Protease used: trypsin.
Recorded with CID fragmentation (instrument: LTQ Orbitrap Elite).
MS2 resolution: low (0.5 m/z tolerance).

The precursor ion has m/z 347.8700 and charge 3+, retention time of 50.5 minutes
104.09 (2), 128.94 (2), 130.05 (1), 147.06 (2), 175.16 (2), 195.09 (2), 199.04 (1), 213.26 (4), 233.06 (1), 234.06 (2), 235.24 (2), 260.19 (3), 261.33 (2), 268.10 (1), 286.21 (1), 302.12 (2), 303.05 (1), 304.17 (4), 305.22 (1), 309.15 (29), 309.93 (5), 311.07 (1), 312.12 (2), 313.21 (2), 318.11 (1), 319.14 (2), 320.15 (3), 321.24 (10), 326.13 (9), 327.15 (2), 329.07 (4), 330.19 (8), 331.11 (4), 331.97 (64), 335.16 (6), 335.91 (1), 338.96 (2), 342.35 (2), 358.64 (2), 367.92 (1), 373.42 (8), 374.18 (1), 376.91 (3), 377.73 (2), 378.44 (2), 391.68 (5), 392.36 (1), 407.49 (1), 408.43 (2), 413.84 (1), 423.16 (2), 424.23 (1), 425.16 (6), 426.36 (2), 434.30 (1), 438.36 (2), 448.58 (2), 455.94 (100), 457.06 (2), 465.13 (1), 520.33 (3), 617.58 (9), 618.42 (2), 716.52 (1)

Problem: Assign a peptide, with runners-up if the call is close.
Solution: MGHVPFLLK
Confidence: 0.99
Next best: none

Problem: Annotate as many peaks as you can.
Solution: 260.19 is y_2, 373.42 is y_3, 520.33 is y_4, 617.58 is y_5, 309.15 is y_5++, 455.94 is y_8++, 326.13 is b_3, 425.16 is b_4, 213.26 is b_4++, 335.16 is b_6++, 391.68 is b_7++, 426.36 is b_4 iso1, 618.42 is y_5 iso1

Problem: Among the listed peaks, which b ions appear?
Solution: b3, b4, b6 and b7.